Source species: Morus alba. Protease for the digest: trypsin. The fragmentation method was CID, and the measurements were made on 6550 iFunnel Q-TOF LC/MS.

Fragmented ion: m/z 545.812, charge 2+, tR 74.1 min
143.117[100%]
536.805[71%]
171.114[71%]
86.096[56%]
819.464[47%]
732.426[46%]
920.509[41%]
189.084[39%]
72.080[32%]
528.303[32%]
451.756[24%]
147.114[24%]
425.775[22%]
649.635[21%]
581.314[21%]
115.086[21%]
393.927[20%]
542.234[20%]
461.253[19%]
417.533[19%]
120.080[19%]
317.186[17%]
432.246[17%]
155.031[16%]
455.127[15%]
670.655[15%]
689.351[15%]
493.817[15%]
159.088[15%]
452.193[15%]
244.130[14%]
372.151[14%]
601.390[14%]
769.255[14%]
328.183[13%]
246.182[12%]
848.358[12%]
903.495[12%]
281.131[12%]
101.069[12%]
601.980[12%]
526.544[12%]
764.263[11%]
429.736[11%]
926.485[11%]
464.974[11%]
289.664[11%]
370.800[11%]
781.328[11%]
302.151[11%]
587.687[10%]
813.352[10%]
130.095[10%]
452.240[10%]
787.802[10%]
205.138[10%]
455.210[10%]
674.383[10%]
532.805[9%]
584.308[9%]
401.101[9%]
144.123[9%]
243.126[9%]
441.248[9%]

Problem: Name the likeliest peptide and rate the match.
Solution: GLTSMIEIVK
ID confidence: 0.99

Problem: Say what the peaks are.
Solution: 72.080 -> imm. V, 86.096 -> imm. L/I, 143.117 -> a2, 147.114 -> y1, 171.114 -> b2, 246.182 -> y2, 451.756 -> y8-H2O 2+, 452.240 -> y8-NH3 2+, 536.805 -> p-H2O 2+, 601.390 -> y5, 732.426 -> y6, 819.464 -> y7, 903.495 -> y8-NH3, 920.509 -> y8, 926.485 -> b9-H2O

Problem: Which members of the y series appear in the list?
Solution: y1, y2, y5, y6, y7 and y8.